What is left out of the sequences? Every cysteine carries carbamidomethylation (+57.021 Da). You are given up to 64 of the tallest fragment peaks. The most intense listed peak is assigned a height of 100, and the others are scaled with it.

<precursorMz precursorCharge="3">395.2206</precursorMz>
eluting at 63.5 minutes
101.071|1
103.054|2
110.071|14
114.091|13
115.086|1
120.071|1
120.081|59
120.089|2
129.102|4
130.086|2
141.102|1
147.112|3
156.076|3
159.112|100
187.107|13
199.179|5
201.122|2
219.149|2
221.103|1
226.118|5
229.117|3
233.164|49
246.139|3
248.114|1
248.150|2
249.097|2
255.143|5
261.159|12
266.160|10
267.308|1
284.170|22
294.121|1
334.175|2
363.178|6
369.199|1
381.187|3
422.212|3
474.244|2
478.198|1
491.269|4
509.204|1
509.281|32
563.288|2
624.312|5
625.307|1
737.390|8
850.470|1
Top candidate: SVFIIDPQHK
Match probability: 0.99
Formula: C55H86N14O15; Monoisotopic mass: 1182.6397 Da; Bonds covered: 7 of 9; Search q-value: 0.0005
Explained peaks:
101.071|1 "imm Q"
103.054|2 "?"
110.071|14 "imm H"
114.091|13 "?"
115.086|1 "?"
120.071|1 "?"
120.081|59 "imm F"
120.089|2 "?"
129.102|4 "y1-H2O+"
130.086|2 "y1-NH3+"
141.102|1 "?"
147.112|3 "y1+"
156.076|3 "?"
159.112|100 "a2+"
187.107|13 "b2+"
199.179|5 "?"
201.122|2 "ID-CO internal"
219.149|2 "?"
221.103|1 "?"
226.118|5 "PQ internal"
229.117|3 "ID internal"
233.164|49 "FI-CO internal"
246.139|3 "?"
248.114|1 "?"
248.150|2 "?"
249.097|2 "?"
255.143|5 "y4++"
261.159|12 "FI internal"
266.160|10 "y2-H2O+"
267.308|1 "?"
284.170|22 "y2+"
294.121|1 "?"
334.175|2 "b3+"
363.178|6 "PQH internal"
369.199|1 "y6++"
381.187|3 "?"
422.212|3 "?"
474.244|2 "?"
478.198|1 "?"
491.269|4 "y4-H2O+"
509.204|1 "?"
509.281|32 "y4+"
563.288|2 "?"
624.312|5 "y5+"
625.307|1 "?"
737.390|8 "y6+"
850.470|1 "y7+"

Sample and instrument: Protease used: trypsin. Which instrument and fragmentation? Q Exactive and HCD.